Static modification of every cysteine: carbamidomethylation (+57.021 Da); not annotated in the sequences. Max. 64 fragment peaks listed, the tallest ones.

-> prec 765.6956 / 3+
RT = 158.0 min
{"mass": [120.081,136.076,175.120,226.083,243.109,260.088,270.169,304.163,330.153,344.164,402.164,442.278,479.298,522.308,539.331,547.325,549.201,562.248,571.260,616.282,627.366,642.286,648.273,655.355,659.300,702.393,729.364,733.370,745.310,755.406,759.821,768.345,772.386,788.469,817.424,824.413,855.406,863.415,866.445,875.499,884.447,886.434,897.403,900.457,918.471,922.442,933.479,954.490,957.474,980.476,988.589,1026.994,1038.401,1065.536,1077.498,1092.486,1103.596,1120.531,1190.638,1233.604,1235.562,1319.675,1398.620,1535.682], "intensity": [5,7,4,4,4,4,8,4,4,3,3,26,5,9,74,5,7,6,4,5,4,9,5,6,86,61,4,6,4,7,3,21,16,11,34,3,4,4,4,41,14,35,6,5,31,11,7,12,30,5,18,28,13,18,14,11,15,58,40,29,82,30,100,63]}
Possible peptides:
1. NQGFLSIHYDYANLPEEER | 0.99
Modifications: none | Calculated monoisotopic mass: 2294.0604 Da | Explained intensity: 46% | Bonds covered: 12 of 18 | Observed mass: 2294.065 Da | Residues the ladder does not order: N1-Q2, G3-I7
Annotation: 175.120 = y1 | 304.163 = y2 | 562.248 = y4 | 659.300 = y5 | 330.153 = y5 2+ | 772.386 = y6 | 886.434 = y7 | 957.474 = y8 | 1120.531 = y9 | 1235.562 = y10 | 1398.620 = y11 | 1535.682 = y12 | 768.345 = y12 2+ | 1026.994 = y17 2+ | 243.109 = b2 | 226.083 = b2-NH3 | 120.081 = immonium F | 136.076 = immonium Y

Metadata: The study's record names Homo sapiens and Toxoplasma gondii RH. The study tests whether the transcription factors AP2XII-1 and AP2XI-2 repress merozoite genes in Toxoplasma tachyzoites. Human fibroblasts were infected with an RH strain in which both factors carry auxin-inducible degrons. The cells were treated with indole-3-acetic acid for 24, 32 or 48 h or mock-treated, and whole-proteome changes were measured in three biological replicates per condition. Experimental condition: strain: RH AP2XII-1 mAID / AP2XI-2 mAID; material: infected human foreskin fibroblast cells; genotype: AP2XII-1 and AP2XI-2 conditional double knockdown (auxin-inducible degron); treatment: indole-3-acetic acid (AP2 depletion); time: 48 h; medium: DMEM with 10% fetal bovine serum. Cleaved with trypsin. Acquisition instrument: Q Exactive HF.